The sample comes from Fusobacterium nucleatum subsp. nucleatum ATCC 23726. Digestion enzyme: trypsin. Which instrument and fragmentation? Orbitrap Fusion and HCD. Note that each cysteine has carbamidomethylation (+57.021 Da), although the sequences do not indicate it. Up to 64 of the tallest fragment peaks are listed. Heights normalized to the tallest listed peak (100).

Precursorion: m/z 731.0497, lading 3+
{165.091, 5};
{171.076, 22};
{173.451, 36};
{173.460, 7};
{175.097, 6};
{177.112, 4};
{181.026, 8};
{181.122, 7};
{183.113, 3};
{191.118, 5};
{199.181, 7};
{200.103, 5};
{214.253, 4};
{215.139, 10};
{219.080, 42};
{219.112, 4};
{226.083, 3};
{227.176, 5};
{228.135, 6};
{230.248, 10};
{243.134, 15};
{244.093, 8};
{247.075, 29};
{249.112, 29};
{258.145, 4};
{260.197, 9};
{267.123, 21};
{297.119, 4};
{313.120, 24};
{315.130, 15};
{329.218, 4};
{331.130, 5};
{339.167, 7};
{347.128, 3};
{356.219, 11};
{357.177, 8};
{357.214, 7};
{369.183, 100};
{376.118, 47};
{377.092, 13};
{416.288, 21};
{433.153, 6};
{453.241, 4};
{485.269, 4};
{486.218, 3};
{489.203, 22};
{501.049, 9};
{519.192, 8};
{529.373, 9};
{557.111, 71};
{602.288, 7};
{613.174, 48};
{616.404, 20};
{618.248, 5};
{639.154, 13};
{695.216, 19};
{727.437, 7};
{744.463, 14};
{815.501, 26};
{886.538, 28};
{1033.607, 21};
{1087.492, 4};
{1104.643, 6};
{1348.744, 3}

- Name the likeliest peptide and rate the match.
  DMELIELNEAFAAQSLGVIK
Match probability: 99%

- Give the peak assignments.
  m/z 260.197: y2
m/z 416.288: y4
m/z 529.373: y5
m/z 616.404: y6
m/z 744.463: y7
m/z 815.501: y8
m/z 886.538: y9
m/z 1033.607: y10
m/z 1104.643: y11
m/z 247.075: b2
m/z 376.118: b3
m/z 489.203: b4
m/z 602.288: b5
m/z 1087.492: b9
m/z 727.437: y7-NH3
m/z 219.080: a2
m/z 258.145: SLG internal
m/z 297.119: NEA-H2O internal
m/z 315.130: NEA internal
m/z 339.167: ELN-H2O internal
m/z 356.219: ELI internal
m/z 357.177: ELN internal
m/z 357.214: SLGV internal
m/z 486.218: ELNE internal